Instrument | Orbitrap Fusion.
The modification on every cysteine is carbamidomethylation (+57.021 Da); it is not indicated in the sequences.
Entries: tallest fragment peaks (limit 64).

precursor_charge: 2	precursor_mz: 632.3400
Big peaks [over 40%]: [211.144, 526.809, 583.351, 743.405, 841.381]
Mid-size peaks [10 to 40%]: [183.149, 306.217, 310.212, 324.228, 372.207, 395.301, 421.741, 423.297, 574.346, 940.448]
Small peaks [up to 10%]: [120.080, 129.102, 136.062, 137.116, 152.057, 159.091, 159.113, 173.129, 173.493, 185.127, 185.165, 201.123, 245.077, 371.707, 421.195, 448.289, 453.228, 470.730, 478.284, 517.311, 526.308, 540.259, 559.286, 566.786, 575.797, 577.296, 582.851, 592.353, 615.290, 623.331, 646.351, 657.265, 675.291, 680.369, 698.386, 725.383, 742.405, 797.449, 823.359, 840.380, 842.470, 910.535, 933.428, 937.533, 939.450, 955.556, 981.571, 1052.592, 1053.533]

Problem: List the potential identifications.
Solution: LPLVPES[Phospho]PR[Label:13C(6)15N(4)]R[Label:13C(6)15N(4)]
Est. probability: 0.99
Alternative assignments: none found

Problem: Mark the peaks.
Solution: y1 +R[Label:13C(6)15N(4)] 185.127; y3 +PR[Label:13C(6)15N(4)] 448.289; y4 +S[Phospho] 615.290; y6 +PE 841.381; y6++ 421.195; y7 +V 940.448; y7++ 470.730; y8 +L 1053.533; y9++ +P 575.797; b2 +LP 211.144; b3 +L 324.228; b4 +V 423.297; y4-H3PO4 517.311; y5-H3PO4 646.351; y6-H3PO4 743.405; y6-H3PO4++ 372.207; y7-H3PO4 842.470; y7-H3PO4++ 421.741; y8-H3PO4 955.556; y8-H3PO4++ 478.284; y9-H3PO4++ 526.809; y9-H2O++ 566.786; b3-H2O 306.217; b9-H3PO4 981.571; a2 183.149; a4 395.301; prec-H3PO4++ 583.351; prec-H2O++ 623.331; int(PLV) 310.212; int(PES[Phospho]PR[Label:13C(6)15N(4)]) 657.265

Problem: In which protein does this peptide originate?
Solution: Zinc finger C3HC-type protein 1 (ZC3HC1, Q86WB0), residues 315 to 324.

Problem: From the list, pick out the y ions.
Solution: y1, y3, y4, y6, y7, y8 and y9.